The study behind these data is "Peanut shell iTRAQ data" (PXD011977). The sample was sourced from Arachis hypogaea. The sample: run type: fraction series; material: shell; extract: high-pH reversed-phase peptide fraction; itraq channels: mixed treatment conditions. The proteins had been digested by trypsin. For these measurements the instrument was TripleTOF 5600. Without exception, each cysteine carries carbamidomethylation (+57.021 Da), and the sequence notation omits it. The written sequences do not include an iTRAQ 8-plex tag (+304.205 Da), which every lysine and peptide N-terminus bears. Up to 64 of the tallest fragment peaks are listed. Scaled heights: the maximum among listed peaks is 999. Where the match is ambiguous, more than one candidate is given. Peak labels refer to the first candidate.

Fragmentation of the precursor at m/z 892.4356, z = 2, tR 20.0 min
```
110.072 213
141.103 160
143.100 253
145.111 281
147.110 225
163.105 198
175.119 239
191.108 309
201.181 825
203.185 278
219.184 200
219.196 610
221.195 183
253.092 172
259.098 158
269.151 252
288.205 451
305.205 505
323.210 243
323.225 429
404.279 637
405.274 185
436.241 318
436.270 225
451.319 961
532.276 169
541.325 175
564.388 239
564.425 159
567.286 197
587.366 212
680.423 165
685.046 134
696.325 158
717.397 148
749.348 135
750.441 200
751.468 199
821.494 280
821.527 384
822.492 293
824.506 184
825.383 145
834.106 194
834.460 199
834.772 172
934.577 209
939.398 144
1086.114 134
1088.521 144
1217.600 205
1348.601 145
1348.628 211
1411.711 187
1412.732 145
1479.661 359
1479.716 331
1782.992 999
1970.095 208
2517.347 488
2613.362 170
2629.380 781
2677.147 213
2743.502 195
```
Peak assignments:
ion	m/z
y1	175.119
y2	288.205
y9	1088.521
y11	1348.601
b2	567.286
b3	696.325
b4	825.383
Best match: MMEENEEGLEIR, 90%
PTMs: only the fixed ones | Chemical formula: C66[13C]7H122N19[15N]O27S2 | Mass error: +7.4 ppm | Explained intensity: 8% | Precursor neutral mass: 1782.857 Da